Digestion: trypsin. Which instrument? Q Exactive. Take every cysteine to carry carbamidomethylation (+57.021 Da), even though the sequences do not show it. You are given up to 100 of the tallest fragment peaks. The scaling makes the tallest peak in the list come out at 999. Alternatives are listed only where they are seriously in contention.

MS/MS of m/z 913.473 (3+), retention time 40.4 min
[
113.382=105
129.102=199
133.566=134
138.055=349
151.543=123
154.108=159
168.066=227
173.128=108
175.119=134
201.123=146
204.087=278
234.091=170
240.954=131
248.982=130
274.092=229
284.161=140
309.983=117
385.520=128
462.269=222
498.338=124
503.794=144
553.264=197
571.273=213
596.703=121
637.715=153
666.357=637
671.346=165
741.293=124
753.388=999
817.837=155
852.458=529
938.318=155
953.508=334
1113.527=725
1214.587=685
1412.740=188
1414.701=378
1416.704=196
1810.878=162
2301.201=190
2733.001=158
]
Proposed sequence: ESGPSLVKPSQTLSLTCTVSGFSLRS, 90%
PTMs: only the fixed ones; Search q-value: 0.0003; Neutral mass: 2737.397 Da; Termini: one end was not made by the enzyme; Stretches of unproven order: E1-L6, V7-L13, S14-L15, G21-F22, S23-S26
Ion assignments: 753.39 -> y7, 1113.53 -> y10, 1214.59 -> y11, 666.36 -> y6, 852.46 -> y8, 1414.70 -> y13, 953.51 -> y9, 462.27 -> y4, 571.27 -> b6, 553.26 -> b6-H2O, 201.12 -> int. SL, 173.13 -> int. SL-CO